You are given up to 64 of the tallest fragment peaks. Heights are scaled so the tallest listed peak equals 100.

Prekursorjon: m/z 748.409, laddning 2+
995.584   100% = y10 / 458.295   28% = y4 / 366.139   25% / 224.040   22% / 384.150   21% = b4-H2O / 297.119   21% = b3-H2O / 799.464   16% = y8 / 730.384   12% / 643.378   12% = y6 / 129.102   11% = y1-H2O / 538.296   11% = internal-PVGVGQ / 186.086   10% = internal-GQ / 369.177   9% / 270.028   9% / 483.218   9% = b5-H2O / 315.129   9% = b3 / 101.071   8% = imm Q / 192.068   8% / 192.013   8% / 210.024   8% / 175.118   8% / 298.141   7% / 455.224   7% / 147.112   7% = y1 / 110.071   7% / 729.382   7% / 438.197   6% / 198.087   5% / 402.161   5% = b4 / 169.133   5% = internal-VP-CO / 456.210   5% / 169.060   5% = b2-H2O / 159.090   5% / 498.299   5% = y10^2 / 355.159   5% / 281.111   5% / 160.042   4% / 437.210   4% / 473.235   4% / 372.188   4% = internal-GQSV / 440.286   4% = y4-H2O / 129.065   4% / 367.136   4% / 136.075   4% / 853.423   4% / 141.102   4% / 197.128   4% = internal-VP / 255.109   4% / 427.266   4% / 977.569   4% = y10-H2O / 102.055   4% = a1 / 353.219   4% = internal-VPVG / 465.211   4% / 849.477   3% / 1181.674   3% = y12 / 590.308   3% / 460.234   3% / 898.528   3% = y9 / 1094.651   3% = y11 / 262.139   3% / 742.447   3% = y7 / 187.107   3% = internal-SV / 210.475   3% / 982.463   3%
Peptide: EGQSVPVGVGQPTLK
ID confidence: 99%
Modifications: none
Chemical formula: C65H110N18O22
Calculated monoisotopic mass: 1494.8042 Da
Share of listed intensity explained: 58%
Bond coverage: 9 of 14
Stretches of unproven order: E1-Q3, G10-Q11, P12-L14

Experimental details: Enzymatic digestion was performed using trypsin. The instrument used was Q Exactive HF.